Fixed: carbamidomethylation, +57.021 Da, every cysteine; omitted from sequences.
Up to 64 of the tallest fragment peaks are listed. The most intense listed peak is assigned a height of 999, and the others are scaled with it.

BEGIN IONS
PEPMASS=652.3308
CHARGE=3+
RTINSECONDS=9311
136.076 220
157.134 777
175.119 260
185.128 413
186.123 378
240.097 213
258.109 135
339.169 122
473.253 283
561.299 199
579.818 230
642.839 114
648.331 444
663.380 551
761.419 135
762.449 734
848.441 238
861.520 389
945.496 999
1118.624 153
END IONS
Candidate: NVTQGFYVTPSLSGETVR, 0.90
Share of listed intensity explained: 45% | Organism: Pseudomonas putida
Ion assignments:
m/z 945.496: y9
m/z 648.331: y6
m/z 186.123: a2
m/z 473.253: y9++
m/z 175.119: y1
m/z 848.441: y8
m/z 136.076: imm. Y
m/z 561.299: y5
m/z 761.419: y7
Probable co-eluting peptide: AIEQVVFQQIK, charge 2, m/z 651.87; its peaks: b2 185.128, y5 663.380, y6 762.449, y7 861.520, y9 1118.624

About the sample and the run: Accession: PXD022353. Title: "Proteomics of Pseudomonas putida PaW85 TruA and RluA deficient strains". In terms of species, the sample is from Pseudomonas putida KT2440. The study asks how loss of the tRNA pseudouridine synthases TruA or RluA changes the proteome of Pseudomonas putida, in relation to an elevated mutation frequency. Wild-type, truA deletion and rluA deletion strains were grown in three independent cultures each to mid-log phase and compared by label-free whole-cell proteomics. Experimental condition: strain: PaW85 (KT2440 isogenic); material: whole cells; genotype: rluA deletion; medium: M9 glucose + casamino acids; time: mid-log phase. Digested with trypsin. Analysis was carried out on LTQ Orbitrap XL.